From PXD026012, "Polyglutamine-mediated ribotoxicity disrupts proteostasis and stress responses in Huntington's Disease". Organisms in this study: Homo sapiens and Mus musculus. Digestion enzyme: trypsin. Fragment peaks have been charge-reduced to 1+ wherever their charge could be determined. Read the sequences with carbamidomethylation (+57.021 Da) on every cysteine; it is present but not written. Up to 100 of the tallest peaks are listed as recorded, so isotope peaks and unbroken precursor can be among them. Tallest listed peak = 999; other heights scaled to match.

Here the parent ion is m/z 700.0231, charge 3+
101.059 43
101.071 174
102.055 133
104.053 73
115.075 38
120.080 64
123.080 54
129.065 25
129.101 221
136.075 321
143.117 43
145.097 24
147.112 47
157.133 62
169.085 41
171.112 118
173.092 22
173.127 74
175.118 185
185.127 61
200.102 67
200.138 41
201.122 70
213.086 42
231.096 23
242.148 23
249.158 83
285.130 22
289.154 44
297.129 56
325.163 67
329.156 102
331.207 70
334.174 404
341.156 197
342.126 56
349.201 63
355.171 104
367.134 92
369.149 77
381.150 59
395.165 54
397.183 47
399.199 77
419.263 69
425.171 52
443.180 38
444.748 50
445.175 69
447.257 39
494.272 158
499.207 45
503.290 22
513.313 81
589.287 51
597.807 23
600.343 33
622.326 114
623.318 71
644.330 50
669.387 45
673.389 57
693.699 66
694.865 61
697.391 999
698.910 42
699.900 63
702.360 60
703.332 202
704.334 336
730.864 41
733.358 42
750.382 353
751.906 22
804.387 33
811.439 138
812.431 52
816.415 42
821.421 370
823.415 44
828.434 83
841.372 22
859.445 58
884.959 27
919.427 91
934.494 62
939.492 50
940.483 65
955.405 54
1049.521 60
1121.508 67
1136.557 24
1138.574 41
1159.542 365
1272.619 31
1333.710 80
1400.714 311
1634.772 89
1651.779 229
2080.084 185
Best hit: VAYIPDETAAQQNPSPQLR (confidence 99%)
Modifications: none
Formula: C91H144N26O31
Calculated monoisotopic mass: 2097.0491 Da
Precursor mass error: -0.8 ppm
Cleavages seen: 10 of 18
Protein: Insulin-like growth factor 2 mRNA-binding protein 3 (Igf2bp3, Q9CPN8)
Position in protein: 151-169
Order not fixed by the main ion series: V1-A2, P5-A9, A10-Q11, P16-L18
Explained peaks:
- 101.071: immonium Q
- 102.055: immonium E
- 136.075: immonium Y
- 143.117: a2
- 171.112: b2
- 175.118: y1
- 334.174: b3
- 342.126: int(PDE)
- 349.201: y6++
- 399.199: int(AAQQ)
- 419.263: a4
- 447.257: b4
- 513.313: y4
- 600.343: y5
- 697.391: y6
- 811.439: y7
- 939.492: y8
- 1049.521: prec++
- 1138.574: y10
- 1159.542: b11
- 1634.772: y15-NH3
- 1651.779: y15